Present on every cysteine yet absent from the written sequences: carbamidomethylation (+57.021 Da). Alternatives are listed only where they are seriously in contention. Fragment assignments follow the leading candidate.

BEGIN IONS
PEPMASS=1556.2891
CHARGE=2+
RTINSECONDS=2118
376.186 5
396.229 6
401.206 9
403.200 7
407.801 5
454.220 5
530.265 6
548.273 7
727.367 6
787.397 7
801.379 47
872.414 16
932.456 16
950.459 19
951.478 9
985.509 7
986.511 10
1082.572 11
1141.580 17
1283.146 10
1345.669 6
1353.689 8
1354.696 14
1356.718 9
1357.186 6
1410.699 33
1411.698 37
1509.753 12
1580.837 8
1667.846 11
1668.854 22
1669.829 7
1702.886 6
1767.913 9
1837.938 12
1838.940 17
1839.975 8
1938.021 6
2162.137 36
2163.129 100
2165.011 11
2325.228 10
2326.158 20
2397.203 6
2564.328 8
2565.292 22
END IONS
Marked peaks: y(7) 801.38 | y(29)-H2O 2+ 1411.70 | y(23) 2162.14 | y(14) 1410.70 | b(9) 950.46 | y(19) M+1 1838.94 | y(11) 1141.58 | y(8) 872.41 | b(9)-H2O 932.46 | y(19) 1837.94 | y(15) 1509.75 | y(17) 1667.85 | b(4) 401.21 | y(13) 1353.69 | y(27) 2564.33 | y(9) 985.51 | b(5) 548.27 | b(8) 787.40 | internal-PAAY 403.20 | b(14) 1345.67 | b(5)-H2O 530.27 | internal-VEF 376.19
Assignment: ATVEFPAAYPGAVAVSAVGPDGVLAPYSSYGK
Certainty: 0.90
Elemental formula: C144H215N33O44 | Theoretical neutral mass: 3110.5601 Da | Matched intensity: 51% | Bond coverage: 14 of 31 | From protein: Peptidase S8 (HNV28_29460, A0A7Y4INB4) | Location: 293-324

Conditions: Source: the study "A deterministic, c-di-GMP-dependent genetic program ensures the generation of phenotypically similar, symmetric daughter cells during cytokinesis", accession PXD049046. The analysed material came from Myxococcus xanthus. Experimental condition: material: cells; treatment: biotin 100 µM and cephalexin 35 µg/ml; time: 4 h; medium: 1% CTT liquid medium; extract: streptavidin enrichment of biotinylated proteins, on-bead tryptic digest. The proteins underwent trypsin digestion. Data were collected with HCD fragmentation on Orbitrap Exploris 480.